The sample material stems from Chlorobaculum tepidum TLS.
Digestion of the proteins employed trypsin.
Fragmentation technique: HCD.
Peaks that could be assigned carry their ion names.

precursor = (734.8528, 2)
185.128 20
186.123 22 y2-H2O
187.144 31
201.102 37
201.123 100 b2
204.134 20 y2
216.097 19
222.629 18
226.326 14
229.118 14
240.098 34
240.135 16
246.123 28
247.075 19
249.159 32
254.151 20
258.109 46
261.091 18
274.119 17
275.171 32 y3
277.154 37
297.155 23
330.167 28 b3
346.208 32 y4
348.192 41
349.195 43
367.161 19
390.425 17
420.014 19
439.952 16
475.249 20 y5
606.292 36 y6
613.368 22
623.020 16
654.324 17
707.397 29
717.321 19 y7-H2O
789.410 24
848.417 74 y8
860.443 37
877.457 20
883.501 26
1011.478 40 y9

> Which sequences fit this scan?
TVEQYIEMEAAGK, confident

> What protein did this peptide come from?
Magnesium-chelatase 38 kDa subunit (bchI, Q93SW1), residues 111 to 123.